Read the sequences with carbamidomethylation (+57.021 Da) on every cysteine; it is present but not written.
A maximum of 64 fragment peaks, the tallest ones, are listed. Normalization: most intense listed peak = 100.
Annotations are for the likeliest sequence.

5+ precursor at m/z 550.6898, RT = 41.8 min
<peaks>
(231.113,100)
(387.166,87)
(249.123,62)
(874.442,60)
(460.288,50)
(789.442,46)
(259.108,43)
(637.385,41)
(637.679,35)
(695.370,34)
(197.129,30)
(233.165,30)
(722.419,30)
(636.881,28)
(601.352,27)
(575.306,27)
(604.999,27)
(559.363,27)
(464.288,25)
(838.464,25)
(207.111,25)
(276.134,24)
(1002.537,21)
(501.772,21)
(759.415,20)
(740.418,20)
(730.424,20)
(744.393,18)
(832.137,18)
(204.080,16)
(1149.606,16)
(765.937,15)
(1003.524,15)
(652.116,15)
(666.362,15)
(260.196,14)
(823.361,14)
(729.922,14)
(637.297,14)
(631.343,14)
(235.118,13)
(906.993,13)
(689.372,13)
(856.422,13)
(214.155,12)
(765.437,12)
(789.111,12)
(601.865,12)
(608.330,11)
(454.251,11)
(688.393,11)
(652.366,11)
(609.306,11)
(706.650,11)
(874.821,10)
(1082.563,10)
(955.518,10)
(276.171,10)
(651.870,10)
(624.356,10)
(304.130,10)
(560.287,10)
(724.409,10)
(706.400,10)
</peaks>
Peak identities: [(260.196, "y2 +LK"), (464.288, "y4 +GF"), (601.352, "y5 +H"), (759.415, "y7 +SA"), (874.442, "y8 +D"), (1002.537, "y9 +K"), (501.772, "y9^2"), (1149.606, "y10 +F"), (575.306, "y10^2"), (688.393, "y12^2 +LL"), (838.464, "y15^2 +GKD"), (906.993, "y16^2 +H"), (604.999, "y16^3"), (955.518, "y17^2 +P"), (666.362, "y18^3 +S"), (695.370, "y19^3 +S"), (744.393, "y20^3 +F"), (259.108, "b2-18"), (387.166, "b3-18"), (249.123, "a2"), (235.118, "internal PH"), (276.134, "internal FQ"), (276.171, "internal FK")]
Plausible peptides:
1. EFQLFSSPHGKDLLFKDSAHGFLK isolated at M+1, strong
PTMs: none | Formula: C129H190N32O35 | Share of listed intensity explained: 43% | Protein: Serotransferrin (TF, P02787) | Species: Homo sapiens | Observed mass: 2748.413 Da (M+1 peak)

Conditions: Origin (species): Homo sapiens. The sample: strain: primary adipose-derived stem cells; medium: StemPro E8 serum- and albumin-free medium; time: 24 h preconditioning; method: nanoUPLC C18 reversed phase, Q Exactive Plus, positive mode, label-free. Proteins were digested with trypsin. Fragment ions were generated by HCD.